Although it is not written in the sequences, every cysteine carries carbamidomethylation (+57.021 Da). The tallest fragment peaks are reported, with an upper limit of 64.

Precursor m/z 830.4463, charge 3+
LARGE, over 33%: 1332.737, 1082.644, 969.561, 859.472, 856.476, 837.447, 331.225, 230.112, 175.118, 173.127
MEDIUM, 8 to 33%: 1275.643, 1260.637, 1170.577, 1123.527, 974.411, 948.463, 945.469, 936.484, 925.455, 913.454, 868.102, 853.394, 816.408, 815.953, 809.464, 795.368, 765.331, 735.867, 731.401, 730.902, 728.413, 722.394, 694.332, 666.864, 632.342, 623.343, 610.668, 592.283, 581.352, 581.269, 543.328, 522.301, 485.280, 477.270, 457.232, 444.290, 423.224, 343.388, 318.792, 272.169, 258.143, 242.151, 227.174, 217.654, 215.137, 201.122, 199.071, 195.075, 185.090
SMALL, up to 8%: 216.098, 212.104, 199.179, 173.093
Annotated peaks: 175.118 [y1 +R], 444.290 [y4 +GLV], 581.352 [y5 +H], 728.413 [y6 +F], 856.476 [y7 +Q], 969.561 [y8 +L], 485.280 [y8++], 1082.644 [y9 +L], 1332.737 [y11 +SY], 730.902 [y12++ +Q], 815.953 [y14++ +GL], 859.472 [y15++ +S], 722.394 [y12-NH3++], 258.143 [int SGL], 477.270 [int SYLL], 731.401 [y12++ iso1]
First choice: [Acetyl]-SWARTQSGLQSYLLQFHGLVR 90%
Molecular formula: C113H173N33O31 | Calculated mass: 2488.2975 Da | Share of listed intensity explained: 42% | Protein: Endothelial protein C receptor (PROCR, Q9UNN8) | Position in protein: 78-98 | Organism: Homo sapiens | Observed mass: 2488.317 Da

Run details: organism=Homo sapiens. Experimental condition: material: urine; method: MStern blot, Q Exactive, 75 min gradient, DDA. The spectra were recorded with HCD fragmentation.